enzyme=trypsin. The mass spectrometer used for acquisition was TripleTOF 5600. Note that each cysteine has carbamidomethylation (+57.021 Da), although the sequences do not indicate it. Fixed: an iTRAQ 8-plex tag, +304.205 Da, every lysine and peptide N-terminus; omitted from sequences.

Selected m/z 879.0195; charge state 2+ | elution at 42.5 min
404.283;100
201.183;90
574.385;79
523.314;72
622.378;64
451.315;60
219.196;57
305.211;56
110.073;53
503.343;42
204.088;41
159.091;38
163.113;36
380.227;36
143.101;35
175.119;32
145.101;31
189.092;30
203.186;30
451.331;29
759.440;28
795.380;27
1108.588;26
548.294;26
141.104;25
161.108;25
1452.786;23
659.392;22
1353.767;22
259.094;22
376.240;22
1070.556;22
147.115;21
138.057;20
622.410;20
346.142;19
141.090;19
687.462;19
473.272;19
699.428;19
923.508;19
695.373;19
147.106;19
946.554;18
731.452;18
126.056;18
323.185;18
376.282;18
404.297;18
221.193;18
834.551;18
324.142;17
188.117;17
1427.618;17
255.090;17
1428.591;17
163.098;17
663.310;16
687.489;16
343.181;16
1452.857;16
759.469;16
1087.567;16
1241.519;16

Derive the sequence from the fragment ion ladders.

The uncharged mass of the precursor at m/z 879.0195 (2+) is 1756.024 Da.

y fragments, read from the C-terminus, starting with one water and one proton (19.018):
y1 451.315: +432.297 = K(+304.21)
y ion 923.508: +472.193 = residues left unassigned
y ion 1353.767: +430.259 = residues left unassigned
Subtract the last y ion from the whole peptide (MH+): 403.26 = V with the terminal +304.21

Take a proton (1.007) as the start and read the b series from the N-terminus:
b1 404.283: +403.276 = V with the terminal +304.21
b2 503.343: +99.060 = V
b3 574.385: +71.042 = A
b4 687.462: +113.077 = L/I

b 687.462 plus y 923.508 differs from the neutral mass plus two protons by 147.07 = F

These singly charged ions give only part of the sequence: VVALF[472.193 Da]K. L stands for leucine or isoleucine, which have the same mass.

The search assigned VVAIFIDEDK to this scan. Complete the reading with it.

The gap of 472.193 is IDED, calculated 472.181.
Calculated mass 1756.023 Da; observed 1756.024 Da.

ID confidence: 0.99
Identified fragments:
  305.211 intact tag
  376.282 a1
  404.283 b1
  451.315 y1
  503.343 b2
  574.385 b3
  687.462 b4
  834.551 b5
  923.508 y5
  1070.556 y6
  1353.767 y9